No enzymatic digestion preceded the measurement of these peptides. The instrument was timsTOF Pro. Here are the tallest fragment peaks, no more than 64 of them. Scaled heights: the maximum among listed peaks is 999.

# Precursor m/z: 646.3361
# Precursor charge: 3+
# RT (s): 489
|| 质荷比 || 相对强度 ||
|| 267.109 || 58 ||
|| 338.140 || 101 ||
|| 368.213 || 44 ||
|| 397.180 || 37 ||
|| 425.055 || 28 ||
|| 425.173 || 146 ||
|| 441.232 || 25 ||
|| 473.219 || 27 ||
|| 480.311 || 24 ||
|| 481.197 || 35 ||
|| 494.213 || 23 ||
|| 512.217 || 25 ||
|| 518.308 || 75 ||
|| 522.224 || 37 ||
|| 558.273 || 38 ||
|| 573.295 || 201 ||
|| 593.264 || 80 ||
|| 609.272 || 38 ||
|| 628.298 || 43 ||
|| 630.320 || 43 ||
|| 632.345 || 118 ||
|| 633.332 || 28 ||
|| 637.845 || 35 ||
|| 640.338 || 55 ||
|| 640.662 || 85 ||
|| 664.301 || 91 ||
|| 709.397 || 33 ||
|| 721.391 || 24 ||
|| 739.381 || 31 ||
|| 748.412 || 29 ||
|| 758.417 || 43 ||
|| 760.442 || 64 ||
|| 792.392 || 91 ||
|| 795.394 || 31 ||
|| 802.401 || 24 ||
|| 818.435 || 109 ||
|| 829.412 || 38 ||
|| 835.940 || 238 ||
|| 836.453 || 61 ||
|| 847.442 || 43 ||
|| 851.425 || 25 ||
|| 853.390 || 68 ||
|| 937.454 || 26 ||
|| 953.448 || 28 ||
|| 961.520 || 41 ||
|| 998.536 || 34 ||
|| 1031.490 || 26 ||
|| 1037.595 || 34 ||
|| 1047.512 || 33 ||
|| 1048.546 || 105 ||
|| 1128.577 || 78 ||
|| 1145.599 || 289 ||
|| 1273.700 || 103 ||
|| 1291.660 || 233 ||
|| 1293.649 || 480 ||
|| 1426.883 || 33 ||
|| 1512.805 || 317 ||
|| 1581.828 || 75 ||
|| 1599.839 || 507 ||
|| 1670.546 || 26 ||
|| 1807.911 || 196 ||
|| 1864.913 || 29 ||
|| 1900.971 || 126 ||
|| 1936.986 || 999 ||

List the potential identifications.
(+42.01)-SHASPAAKPSNSKNPRVF
Estimated confidence: 0.99

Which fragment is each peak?
518.308 = y4 | 632.345 = y5 | 760.442 = y6 | 961.520 = y8 | 1048.546 = y9 | 1145.599 = y10 | 573.295 = y10++ | 1273.700 = y11 | 1512.805 = y14 | 1599.839 = y15 | 835.940 = y16++ | 1807.911 = y17 | 267.109 = b2 | 338.140 = b3 | 425.173 = b4 | 522.224 = b5 | 593.264 = b6 | 664.301 = b7 | 792.392 = b8 | 1128.577 = y10-NH3 | 748.412 = y14-NH3++ | 1581.828 = y15-H2O | 397.180 = a4 | 640.338 = precursor-H2O+++ | 640.662 = precursor-NH3+++ | 1936.986 = precursor | 628.298 = internal PSNSKN